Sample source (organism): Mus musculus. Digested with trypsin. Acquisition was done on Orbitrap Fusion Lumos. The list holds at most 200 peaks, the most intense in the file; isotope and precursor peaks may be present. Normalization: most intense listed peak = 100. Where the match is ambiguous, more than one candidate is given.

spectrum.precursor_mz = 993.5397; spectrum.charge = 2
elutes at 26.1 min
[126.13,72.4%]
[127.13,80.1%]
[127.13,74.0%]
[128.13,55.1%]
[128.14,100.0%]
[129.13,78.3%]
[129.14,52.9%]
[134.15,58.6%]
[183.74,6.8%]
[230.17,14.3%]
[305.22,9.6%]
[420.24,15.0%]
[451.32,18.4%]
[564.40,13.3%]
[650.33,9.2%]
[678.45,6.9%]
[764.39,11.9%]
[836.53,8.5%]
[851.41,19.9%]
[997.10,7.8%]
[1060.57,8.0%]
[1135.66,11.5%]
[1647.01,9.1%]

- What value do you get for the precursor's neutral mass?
  The m/z less the proton mass (1.00728), all multiplied by 2, is 1985.065 Da.

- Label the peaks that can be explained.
  reporter 126.13, reporter 127.13, reporter 127.13, reporter 128.13, reporter 128.14, reporter 129.13, reporter 129.14, reporter 134.15, cleaved tag 305.22, b1 420.24, y1 451.32, y2 564.40, b3 650.33, y3 678.45, b4 764.39, y5 836.53, b5 851.41, y8 1135.66

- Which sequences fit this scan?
  (tmtpro)-DTENSPTTSANLK(tmtpro) (confidence 0.99)

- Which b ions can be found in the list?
  b1, b3, b4 and b5.

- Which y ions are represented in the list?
  y1, y2, y3, y5 and y8.

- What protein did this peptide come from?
  Breast carcinoma-amplified sequence 1 homolog (Bcas1, Q80YN3), residues 356 to 368.